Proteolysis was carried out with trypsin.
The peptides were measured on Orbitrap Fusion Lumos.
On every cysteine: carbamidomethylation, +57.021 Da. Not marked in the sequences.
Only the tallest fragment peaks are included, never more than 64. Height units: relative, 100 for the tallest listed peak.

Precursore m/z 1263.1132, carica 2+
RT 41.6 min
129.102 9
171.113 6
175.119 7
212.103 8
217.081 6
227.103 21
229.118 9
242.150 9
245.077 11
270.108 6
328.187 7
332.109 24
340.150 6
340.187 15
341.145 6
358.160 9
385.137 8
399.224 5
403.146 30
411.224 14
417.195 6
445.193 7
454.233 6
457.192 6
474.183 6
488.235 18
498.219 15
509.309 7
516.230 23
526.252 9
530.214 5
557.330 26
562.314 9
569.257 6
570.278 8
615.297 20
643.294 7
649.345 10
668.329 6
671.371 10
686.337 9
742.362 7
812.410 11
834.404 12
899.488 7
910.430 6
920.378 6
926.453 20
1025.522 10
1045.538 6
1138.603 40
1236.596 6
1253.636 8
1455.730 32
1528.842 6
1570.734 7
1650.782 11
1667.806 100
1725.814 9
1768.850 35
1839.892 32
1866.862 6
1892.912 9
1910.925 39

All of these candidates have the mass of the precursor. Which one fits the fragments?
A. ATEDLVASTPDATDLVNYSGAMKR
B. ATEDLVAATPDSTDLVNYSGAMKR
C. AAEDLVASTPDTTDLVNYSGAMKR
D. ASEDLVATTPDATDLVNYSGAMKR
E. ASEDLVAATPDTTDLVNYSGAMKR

Option E. Matches (b and y ions) = 8 for A, 8 for B, 13 for C, 14 for D and 18 for E.

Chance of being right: 0.99
Fragment assignments:
* 171.113 = internal VA
* 175.119 = y1
* 217.081 = internal SE
* 229.118 = internal DL
* 242.150 = internal VAA
* 245.077 = internal ED
* 270.108 = b3-H2O
* 328.187 = internal DLV
* 332.109 = internal SED
* 340.150 = internal EDL-H2O
* 358.160 = internal EDL
* 385.137 = b4-H2O
* 399.224 = internal DLVA
* 403.146 = b4
* 445.193 = internal SEDL
* 488.235 = a5
* 498.219 = b5-H2O
* 516.230 = b5
* 530.214 = internal PDTTD
* 562.314 = y5
* 615.297 = b6
* 643.294 = internal PDTTDL
* 649.345 = y6
* 668.329 = b7-H2O
* 686.337 = b7
* 812.410 = y7
* 834.404 = y15++
* 926.453 = y8
* 1025.522 = y9
* 1138.603 = y10
* 1236.596 = y11-NH3
* 1253.636 = y11
* 1455.730 = y13
* 1650.782 = y15-NH3
* 1667.806 = y15
* 1768.850 = y16
* 1839.892 = y17
* 1892.912 = y18-H2O
* 1910.925 = y18